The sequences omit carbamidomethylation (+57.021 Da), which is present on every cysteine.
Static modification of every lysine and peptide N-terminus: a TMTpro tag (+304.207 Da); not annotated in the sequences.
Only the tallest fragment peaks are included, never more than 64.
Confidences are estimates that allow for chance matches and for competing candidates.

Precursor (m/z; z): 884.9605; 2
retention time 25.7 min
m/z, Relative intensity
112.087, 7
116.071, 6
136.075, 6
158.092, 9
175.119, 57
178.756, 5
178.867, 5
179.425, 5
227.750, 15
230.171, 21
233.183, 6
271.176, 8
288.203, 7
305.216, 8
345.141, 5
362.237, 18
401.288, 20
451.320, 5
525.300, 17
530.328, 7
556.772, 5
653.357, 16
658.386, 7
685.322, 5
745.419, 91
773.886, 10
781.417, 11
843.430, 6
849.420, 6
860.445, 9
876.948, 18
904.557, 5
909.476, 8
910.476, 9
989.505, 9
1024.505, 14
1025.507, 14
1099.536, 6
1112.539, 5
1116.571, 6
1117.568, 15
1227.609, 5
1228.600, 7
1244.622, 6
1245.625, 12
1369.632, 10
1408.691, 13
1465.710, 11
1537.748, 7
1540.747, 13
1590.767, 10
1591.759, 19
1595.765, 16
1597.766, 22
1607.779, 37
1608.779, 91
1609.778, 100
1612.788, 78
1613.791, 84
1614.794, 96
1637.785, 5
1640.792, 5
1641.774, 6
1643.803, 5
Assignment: GYQQQDSQELLR - 99%
Mass error: -0.7 ppm | Backbone bonds with an ion: 11 of 11 | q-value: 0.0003 | Taxon: Homo sapiens | Neutral mass: 1767.906 Da | Order not fixed by the main ion series: none
Peak labels: 745.419: y6; 175.119: y1; 401.288: y3; 362.237: b1; 525.300: b2; 653.357: b3; 1025.507: b6 isotope; 1024.505: b6; 781.417: b4; 860.445: y7; 910.476: b5 isotope; 158.092: y1-NH3; 305.216: whole tag; 909.476: b5; 271.176: y2-NH3; 658.386: y5; 530.328: y4; 288.203: y2; 112.087: Imm-R-NH3; 843.430: y7-NH3; 1116.571: y9; 136.075: Imm-Y; 1099.536: y9-NH3; 1244.622: y10; 1227.609: y10-NH3; 345.141: SQE internal

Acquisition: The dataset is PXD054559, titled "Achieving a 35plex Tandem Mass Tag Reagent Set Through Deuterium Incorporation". The material is from Homo sapiens. Experimental condition: material: cells. The protease used was trypsin. Frag. method: HCD.